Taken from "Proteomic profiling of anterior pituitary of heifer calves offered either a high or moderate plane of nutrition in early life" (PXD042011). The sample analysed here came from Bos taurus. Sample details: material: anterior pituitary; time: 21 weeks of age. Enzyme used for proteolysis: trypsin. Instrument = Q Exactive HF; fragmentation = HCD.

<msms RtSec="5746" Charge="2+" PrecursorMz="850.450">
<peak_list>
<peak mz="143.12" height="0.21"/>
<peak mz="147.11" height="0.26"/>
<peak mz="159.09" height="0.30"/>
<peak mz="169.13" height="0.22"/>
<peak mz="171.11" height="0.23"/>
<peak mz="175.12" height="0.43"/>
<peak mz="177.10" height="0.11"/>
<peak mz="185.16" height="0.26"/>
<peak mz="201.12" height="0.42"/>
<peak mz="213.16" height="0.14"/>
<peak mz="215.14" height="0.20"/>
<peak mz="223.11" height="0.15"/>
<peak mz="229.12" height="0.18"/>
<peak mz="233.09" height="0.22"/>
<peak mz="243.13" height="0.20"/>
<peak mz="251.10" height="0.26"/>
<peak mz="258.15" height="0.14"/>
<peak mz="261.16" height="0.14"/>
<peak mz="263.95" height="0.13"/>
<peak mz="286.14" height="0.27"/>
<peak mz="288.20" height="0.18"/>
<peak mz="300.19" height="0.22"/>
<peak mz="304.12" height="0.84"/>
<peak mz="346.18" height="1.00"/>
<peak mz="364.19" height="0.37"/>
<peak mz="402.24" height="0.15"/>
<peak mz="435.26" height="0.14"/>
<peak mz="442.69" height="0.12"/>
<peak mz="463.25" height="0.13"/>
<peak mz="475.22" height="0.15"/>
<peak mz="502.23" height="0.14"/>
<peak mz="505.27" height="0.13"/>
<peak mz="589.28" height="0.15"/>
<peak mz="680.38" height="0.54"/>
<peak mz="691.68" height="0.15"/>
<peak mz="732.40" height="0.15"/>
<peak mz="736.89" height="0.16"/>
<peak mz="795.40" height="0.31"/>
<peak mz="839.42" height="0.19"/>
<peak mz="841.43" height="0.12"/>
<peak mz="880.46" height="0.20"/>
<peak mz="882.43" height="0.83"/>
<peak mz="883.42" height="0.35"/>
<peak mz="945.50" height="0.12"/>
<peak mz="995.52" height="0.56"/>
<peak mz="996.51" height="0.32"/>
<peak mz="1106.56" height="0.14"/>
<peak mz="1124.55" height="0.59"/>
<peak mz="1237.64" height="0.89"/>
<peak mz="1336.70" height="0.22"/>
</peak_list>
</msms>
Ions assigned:
m/z 175.12: y1+
m/z 185.16: int LV-CO
m/z 201.12: int SL
m/z 213.16: int LV
m/z 215.14: int LE-CO
m/z 223.11: a2+
m/z 233.09: b2-H2O+
m/z 243.13: int LE
m/z 251.10: b2+
m/z 261.16: int FL
m/z 288.20: y2+
m/z 300.19: int SLV
m/z 346.18: b3-H2O+
m/z 364.19: b3+
m/z 435.26: a4+
m/z 463.25: b4+
m/z 680.38: y6+
m/z 795.40: y7+
m/z 841.43: parent-H2O++
m/z 882.43: y8+
m/z 995.52: y9+
m/z 1106.56: y10-H2O+
m/z 1124.55: y10+
m/z 1237.64: y11+
m/z 1336.70: y12+
Best candidate: YSLVLELSDSGTFLR
How sure: almost certain
Runners-up: -
Mods: none; Monoisotopic mass: 1698.8829 Da; Intensity explained: 62%; Cleavages seen: 10 of 14; Organism: Bos taurus; Measured neutral mass: 1698.885 Da; Order taken from the database: Y1-S2, S10-F13